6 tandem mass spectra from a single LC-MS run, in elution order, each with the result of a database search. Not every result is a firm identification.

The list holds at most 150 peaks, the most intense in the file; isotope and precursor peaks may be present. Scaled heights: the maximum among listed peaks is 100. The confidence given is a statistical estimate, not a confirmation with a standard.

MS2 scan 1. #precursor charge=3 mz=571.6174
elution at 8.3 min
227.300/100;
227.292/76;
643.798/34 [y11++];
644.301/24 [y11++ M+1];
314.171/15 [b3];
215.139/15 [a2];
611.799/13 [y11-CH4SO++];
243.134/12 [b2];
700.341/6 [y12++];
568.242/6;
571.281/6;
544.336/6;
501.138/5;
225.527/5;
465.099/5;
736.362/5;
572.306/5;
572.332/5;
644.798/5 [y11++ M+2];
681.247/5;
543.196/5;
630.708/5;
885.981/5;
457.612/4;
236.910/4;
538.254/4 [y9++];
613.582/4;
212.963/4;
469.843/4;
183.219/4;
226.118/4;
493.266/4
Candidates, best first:
1) LEAIPNSGM(ox)DHTQRK (90%)
Formula: C70H117N23O25S
Precursor mass error: -0.5 ppm
Matched intensity: 32%
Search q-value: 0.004

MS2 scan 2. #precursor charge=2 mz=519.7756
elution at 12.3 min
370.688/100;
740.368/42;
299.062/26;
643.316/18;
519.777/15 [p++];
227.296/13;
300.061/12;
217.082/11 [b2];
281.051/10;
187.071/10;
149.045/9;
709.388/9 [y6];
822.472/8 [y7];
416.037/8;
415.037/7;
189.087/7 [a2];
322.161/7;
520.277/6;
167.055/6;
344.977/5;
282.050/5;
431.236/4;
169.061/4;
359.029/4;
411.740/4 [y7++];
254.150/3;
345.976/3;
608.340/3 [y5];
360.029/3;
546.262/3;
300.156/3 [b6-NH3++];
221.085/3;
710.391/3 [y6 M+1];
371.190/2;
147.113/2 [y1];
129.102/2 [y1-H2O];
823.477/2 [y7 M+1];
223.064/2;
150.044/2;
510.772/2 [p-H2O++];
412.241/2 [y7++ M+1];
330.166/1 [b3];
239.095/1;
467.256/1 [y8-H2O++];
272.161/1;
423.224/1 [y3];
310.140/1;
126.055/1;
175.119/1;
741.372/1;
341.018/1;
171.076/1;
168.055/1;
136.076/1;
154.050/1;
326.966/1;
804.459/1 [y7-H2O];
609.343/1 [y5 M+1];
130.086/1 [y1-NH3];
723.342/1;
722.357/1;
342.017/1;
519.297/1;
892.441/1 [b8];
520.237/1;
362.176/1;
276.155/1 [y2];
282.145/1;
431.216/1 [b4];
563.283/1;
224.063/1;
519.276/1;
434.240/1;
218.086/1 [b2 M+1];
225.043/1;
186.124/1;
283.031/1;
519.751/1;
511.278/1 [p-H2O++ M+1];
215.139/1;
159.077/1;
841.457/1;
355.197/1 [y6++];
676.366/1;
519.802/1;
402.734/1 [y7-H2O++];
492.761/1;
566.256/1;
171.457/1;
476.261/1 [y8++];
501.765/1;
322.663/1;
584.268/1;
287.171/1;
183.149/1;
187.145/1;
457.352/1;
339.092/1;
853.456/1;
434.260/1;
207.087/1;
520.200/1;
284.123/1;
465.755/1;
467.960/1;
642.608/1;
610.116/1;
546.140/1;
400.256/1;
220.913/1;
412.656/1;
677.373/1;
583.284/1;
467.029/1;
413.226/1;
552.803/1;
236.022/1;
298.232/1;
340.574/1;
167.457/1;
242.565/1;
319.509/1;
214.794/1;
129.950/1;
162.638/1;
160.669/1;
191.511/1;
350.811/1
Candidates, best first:
1) SELTGKFEK (90%)
Formula: C46H75N11O16
Precursor mass error: -2.6 ppm
Matched intensity: 19%
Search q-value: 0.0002
Further peaks fit a co-eluting peptide: EGIPPDQQR (2+, m/z 520.26): 175.119 = y1, 187.071 = b2, 431.236 = y3, 546.262 = y4, 643.316 = y5, 740.368 = y6, 853.456 = y7

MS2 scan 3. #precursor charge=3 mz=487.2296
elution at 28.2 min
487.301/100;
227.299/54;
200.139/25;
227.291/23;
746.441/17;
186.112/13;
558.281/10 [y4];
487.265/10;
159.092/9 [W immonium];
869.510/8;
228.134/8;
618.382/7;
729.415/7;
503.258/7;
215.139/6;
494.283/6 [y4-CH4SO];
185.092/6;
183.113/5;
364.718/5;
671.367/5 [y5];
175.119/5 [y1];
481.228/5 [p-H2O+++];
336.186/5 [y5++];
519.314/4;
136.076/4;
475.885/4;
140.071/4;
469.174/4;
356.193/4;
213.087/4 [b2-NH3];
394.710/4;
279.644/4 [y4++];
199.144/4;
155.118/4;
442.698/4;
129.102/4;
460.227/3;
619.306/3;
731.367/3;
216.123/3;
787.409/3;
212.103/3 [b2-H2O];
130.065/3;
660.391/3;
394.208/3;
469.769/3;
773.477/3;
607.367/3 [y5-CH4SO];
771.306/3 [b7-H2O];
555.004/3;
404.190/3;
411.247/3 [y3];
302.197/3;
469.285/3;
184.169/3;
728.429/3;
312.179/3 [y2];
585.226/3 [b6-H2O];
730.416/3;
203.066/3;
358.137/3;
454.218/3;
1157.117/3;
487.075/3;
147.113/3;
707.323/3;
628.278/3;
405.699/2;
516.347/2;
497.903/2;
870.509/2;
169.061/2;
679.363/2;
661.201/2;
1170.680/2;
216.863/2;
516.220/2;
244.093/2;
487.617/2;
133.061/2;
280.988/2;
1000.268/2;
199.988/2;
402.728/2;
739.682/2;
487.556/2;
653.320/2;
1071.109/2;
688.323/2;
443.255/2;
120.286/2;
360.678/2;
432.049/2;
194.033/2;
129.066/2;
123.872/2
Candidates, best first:
1) QTSDGNWLM(ox)VHR (90%)
Formula: C61H94N20O20S
Precursor mass error: -0.3 ppm
Matched intensity: 13%
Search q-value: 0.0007

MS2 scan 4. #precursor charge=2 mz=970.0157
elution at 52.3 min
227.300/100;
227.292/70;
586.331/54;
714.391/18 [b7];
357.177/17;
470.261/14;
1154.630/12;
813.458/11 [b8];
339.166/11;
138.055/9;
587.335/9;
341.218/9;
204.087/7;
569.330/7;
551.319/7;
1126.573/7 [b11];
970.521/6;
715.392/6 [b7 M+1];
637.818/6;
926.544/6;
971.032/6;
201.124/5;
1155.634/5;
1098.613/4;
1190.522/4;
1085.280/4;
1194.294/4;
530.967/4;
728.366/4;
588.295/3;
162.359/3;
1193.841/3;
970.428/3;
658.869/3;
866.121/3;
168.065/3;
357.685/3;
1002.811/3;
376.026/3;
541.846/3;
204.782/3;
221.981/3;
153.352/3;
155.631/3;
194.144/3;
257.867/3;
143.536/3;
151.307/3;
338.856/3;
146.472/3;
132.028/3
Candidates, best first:
1) VKDQGSVVPESLKDQGPR (60%)

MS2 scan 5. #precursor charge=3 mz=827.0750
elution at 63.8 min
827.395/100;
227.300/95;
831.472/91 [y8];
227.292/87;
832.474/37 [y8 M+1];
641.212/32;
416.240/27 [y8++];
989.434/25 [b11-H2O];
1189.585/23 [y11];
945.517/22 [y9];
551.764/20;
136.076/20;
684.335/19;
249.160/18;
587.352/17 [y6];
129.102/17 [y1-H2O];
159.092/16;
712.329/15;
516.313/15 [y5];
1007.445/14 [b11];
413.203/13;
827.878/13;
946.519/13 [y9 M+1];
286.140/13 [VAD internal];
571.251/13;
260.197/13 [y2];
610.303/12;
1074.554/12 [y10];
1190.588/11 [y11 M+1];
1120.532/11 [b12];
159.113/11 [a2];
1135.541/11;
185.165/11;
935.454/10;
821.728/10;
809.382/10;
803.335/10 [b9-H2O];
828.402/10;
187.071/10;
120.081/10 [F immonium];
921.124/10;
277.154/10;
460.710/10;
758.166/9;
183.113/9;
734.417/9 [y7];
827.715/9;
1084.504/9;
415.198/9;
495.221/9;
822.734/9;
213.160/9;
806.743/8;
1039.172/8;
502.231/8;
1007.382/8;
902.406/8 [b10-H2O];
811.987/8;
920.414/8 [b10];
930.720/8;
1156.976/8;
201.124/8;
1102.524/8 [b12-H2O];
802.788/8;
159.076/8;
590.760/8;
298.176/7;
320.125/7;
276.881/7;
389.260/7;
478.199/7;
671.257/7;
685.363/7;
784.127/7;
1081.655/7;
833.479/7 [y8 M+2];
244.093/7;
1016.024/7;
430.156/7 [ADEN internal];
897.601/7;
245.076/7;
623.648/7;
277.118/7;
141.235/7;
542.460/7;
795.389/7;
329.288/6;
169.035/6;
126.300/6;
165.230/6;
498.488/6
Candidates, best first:
1) VSNGAGTM(ox)SVSLVADENPFAQGALK (90%)
Formula: C105H171N29O38S
Precursor mass error: -1.2 ppm
Matched intensity: 33%
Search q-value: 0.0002

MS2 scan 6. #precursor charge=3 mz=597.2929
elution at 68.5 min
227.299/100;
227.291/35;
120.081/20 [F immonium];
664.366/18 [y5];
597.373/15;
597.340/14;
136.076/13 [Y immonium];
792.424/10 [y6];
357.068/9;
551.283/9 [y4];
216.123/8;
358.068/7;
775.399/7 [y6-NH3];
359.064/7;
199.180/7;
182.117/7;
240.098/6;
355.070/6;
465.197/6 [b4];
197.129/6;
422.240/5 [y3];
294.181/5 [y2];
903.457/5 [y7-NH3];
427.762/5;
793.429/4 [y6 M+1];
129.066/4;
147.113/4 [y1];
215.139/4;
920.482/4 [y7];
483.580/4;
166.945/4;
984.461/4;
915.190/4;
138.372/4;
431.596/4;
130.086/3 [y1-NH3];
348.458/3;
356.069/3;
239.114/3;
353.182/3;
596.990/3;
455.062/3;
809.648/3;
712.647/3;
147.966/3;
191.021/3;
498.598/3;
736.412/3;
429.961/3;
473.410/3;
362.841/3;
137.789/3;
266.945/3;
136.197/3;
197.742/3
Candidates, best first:
1) FSTEYELQQLEQFK (99%)
Formula: C82H120N18O27
Precursor mass error: -0.1 ppm
Matched intensity: 26%
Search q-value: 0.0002

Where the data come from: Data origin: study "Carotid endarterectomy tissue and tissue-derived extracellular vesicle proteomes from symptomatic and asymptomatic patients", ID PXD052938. This one is from Homo sapiens. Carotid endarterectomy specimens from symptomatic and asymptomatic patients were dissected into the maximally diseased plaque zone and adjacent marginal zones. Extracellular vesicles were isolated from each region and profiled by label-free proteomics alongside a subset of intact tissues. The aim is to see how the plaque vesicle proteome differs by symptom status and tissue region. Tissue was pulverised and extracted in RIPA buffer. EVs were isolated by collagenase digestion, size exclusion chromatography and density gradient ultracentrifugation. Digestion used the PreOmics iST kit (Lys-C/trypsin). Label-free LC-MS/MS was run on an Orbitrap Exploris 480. The enzyme used for digestion was trypsin. The fragmentation method was HCD, and the measurements were made on Orbitrap Exploris 480.